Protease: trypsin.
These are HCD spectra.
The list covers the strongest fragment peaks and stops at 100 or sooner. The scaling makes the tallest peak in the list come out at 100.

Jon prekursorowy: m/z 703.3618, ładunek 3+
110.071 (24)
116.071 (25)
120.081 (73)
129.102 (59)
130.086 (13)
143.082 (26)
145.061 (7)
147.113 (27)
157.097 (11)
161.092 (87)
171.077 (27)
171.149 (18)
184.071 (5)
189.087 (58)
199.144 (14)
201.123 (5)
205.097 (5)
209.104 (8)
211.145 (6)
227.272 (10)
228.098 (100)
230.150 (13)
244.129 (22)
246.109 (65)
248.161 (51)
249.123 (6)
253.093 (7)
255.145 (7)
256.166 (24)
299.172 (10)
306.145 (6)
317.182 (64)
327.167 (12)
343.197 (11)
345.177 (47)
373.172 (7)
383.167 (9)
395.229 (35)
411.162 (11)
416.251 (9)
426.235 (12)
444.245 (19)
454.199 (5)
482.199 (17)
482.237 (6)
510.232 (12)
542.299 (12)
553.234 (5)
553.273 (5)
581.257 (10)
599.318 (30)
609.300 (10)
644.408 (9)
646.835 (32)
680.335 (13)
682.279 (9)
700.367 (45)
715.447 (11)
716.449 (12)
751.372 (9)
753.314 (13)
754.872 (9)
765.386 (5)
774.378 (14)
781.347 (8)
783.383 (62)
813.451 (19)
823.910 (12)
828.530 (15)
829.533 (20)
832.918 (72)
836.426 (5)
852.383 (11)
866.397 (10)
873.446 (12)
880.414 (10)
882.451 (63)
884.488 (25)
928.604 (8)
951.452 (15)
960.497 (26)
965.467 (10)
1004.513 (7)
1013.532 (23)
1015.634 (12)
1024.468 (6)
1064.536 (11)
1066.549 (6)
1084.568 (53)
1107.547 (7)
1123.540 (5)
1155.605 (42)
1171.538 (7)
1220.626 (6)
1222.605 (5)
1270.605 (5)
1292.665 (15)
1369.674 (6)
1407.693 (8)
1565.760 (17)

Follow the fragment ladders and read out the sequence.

A precursor at m/z 703.3618 with charge 3+ means a neutral mass of 2107.064 Da.

y ions, from the C-terminus, starting at water plus a proton (19.018):
y1 147.113: +128.095 = K
y2 248.161: +101.048 = T
y3 395.229: +147.068 = F
y4 542.299: +147.070 = F
y5 599.318: +57.019 = G
y6 700.367: +101.049 = T
y7 813.451: +113.084 = L/I
y8 884.488: +71.037 = A
y9 1013.532: +129.044 = E
y10 1084.568: +71.036 = A
y11 1155.605: +71.037 = A
y12 1292.665: +137.060 = H
y13 1407.693: +115.028 = D
y15 1565.760: +158.067 = maybe A + S, or G + T; order not shown
Intact peptide (MH+) less the final y ion: 542.31 = an open gap

Series: b; read from: N-terminus; start: a proton (1.007):
b2 189.087: +188.080 = maybe G + M, or S + T; order not shown
b3 246.109: +57.022 = G
b4 345.177: +99.068 = V
b5 444.245: +99.068 = V

Given the precursor mass, the b ion at 444.245 and the y ion at 1565.760 break bonds that are 99.07 apart: V

So far the sequence reads [gap 188.080]GVVV[gap 158.067]DHAAEALTGFFTK, with masses in place of the unread parts. Mass does not tell L from I, so L stands for either.

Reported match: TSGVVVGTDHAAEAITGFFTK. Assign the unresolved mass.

TS weighs 188.080, for the gap of 188.080.
GT weighs 158.069, for the gap of 158.067.
Total: 2107.059 Da calculated, 2107.064 Da from the precursor.

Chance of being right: 0.99
Explained peaks: 110.071 = Imm-H, 116.071 = y2-NH3++, 120.081 = Imm-F, 129.102 = y1-H2O, 130.086 = y1-NH3, 143.082 = int(AA), 145.061 = int(SG), 147.113 = y1, 157.097 = int(GV), 161.092 = a2, 171.077 = b2-H2O, 171.149 = int(VV-CO), 189.087 = b2, 199.144 = int(VV), 205.097 = int(GF), 209.104 = int(HA), 228.098 = b3-H2O, 230.150 = y2-H2O, 244.129 = int(SGV), 246.109 = b3, 248.161 = y2, 249.123 = int(FT), 253.093 = int(DH), 256.166 = int(GVV), 306.145 = int(TGF), 317.182 = a4, 327.167 = b4-H2O, 343.197 = int(SGVV), 345.177 = b4, 373.172 = int(VGTD), 395.229 = y3, 411.162 = int(GTDH), 416.251 = a5, 426.235 = b5-H2O, 444.245 = b5, 542.299 = y4, 599.318 = y5, 646.835 = y12++, 700.367 = y6, 754.872 = y14++, 774.378 = y15-H2O++, 783.383 = y15++, 813.451 = y7, 823.910 = y16-H2O++, 832.918 = y16++, 873.446 = y17-H2O++, 882.451 = y17++, 884.488 = y8, 960.497 = y19++, 1013.532 = y9, 1066.549 = y10-H2O, 1084.568 = y10, 1155.605 = y11, 1292.665 = y12, 1407.693 = y13, 1565.760 = y15